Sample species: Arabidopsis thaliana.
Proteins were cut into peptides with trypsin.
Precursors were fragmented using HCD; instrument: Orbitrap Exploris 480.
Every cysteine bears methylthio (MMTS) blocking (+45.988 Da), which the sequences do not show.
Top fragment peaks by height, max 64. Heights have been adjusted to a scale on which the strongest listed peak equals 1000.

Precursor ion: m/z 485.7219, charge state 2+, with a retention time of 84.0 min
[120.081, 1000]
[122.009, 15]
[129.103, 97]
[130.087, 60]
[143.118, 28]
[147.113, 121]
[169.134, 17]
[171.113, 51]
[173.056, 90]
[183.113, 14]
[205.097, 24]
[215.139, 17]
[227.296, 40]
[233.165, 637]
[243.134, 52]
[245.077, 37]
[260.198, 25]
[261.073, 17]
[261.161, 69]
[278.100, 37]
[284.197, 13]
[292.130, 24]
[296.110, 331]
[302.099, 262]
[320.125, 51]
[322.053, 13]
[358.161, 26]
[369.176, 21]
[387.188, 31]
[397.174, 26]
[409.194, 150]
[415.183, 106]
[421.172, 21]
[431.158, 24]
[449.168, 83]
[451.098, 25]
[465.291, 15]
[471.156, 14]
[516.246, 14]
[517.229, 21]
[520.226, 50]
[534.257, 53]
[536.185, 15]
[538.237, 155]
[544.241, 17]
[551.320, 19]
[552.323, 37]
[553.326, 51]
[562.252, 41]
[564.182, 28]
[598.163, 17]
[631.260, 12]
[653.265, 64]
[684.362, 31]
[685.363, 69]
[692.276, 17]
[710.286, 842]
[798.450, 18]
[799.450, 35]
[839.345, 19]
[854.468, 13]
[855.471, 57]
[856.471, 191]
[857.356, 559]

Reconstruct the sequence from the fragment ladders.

A neutral mass of 969.429 Da follows from the precursor at m/z 485.7219 with charge 2+.

y ladder (C-terminus first), start = water + proton (19.018):
y1 147.113: +128.095 = K
y2 296.110: +148.997 = C(+45.99)
y3 409.194: +113.084 = L/I
y4 538.237: +129.043 = E
y5 653.265: +115.028 = D
y6 710.286: +57.021 = G
y7 857.356: +147.070 = F
MH+ - last y ion: 113.08 = L/I

b series, N-terminal end first, starting from the mass of a proton (1.007):
b2 261.161: +260.154 = a gap (could be F + L/I, in either order)
b 562.252: +301.091 = a gap (could be D + W, in either order)
Gap from the last b ion to MH+ - H2O: 390.17 = an unread stretch

Assigned peptide LFGDELCK, theoretical mass 969.430 Da. The steps do not tell L from I, so the letters chosen there are not shown by the ladders.

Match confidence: confident
Ions assigned:
* 120.081 = imm F
* 129.103 = y1-H2O
* 130.087 = y1-NH3
* 147.113 = y1
* 173.056 = int. GD
* 205.097 = int. FG
* 215.139 = int. EL-CO
* 233.165 = a2
* 243.134 = int. EL
* 245.077 = int. DE
* 261.161 = b2
* 278.100 = y2-H2O
* 296.110 = y2
* 302.099 = int. GDE
* 320.125 = int. FGD
* 358.161 = int. DEL
* 409.194 = y3
* 415.183 = int. GDEL
* 449.168 = int. FGDE
* 520.226 = y4-H2O
* 534.257 = a5
* 538.237 = y4
* 544.241 = b5-H2O
* 562.252 = b5
* 653.265 = y5
* 692.276 = y6-H2O
* 710.286 = y6
* 839.345 = y7-H2O
* 857.356 = y7